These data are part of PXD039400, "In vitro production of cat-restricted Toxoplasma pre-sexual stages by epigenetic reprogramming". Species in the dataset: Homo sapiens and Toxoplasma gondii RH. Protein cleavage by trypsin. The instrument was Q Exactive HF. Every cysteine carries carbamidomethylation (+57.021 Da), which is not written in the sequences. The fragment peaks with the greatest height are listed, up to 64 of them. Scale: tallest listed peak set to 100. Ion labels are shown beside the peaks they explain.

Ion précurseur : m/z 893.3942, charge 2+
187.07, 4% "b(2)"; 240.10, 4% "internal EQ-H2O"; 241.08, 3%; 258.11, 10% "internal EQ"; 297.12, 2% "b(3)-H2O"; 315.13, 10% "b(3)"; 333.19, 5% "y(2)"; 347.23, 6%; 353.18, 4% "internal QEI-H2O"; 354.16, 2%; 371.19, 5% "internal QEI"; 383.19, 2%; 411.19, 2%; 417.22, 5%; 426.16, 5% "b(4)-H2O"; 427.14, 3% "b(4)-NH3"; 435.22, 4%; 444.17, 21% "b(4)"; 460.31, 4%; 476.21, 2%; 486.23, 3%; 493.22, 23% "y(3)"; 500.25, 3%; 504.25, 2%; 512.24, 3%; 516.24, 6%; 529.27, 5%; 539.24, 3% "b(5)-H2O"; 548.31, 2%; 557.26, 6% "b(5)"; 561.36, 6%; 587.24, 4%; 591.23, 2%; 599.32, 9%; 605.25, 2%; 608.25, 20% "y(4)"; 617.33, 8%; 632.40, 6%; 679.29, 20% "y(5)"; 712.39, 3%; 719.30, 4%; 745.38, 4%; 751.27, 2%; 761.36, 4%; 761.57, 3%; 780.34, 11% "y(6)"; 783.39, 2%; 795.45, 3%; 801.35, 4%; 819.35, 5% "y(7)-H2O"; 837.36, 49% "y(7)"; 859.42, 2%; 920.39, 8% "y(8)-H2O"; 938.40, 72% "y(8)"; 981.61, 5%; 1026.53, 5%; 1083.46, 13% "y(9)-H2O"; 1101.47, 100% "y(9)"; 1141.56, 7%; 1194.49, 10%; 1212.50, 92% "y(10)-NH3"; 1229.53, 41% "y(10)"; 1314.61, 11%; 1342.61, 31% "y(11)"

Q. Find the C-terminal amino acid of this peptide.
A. Lysine [K].

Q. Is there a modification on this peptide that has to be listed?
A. None to report.

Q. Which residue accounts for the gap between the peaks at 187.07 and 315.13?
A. It works out to 128.06, which fits glutamine (Q) (residue mass 128.06).

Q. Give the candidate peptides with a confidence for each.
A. GEQEIQYTGTADCWK 0.99

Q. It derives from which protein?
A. ADP/ATP translocase (BN1205_001930, B9PRA8, Toxoplasma gondii), residues 264 to 278.

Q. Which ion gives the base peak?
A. The ion at m/z 1101.47 is y(9), corresponding to the last 9 residues (YTGTADCWK), charge 1+.